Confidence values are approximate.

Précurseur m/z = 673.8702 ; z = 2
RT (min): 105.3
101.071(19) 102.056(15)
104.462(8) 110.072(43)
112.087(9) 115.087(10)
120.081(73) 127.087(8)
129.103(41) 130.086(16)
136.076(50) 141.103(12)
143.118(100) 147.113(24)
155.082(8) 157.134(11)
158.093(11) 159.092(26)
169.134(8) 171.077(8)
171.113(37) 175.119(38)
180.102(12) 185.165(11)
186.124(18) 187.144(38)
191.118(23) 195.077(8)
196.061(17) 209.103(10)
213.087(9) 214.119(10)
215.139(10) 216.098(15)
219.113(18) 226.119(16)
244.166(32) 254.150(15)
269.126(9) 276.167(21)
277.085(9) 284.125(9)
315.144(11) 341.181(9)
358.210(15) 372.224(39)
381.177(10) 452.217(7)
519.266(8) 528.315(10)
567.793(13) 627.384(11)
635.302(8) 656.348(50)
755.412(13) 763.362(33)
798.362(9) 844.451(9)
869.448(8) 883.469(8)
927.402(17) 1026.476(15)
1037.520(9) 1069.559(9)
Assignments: y1 = 147.113; y3 = 372.224; y10 = 1037.520; y10^2 = 519.266; y11^2 = 567.793; y1-H2O = 129.103; y1-NH3 = 130.086; a2 = 185.165; Q immonium = 101.071
Plausible peptides:
1. IVPPADAPVDPQK	90%
Modifications: none
Theoretical neutral mass: 1345.7242 Da
Precursor error: +1.2 ppm
Cleavages seen: 4 of 12
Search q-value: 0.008
Species: Bordetella bronchiseptica
Residues whose order the peaks leave open: I1-V2, P4-D10, P11-Q12

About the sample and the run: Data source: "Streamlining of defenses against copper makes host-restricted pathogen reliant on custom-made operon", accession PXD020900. Material from Bordetella bronchiseptica was analysed. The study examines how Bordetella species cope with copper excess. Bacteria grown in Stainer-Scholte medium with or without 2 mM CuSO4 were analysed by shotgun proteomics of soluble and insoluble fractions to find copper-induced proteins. Sample conditions: material: cells; medium: Stainer-Scholte medium. The sample was digested using trypsin. Instrument | Q Exactive.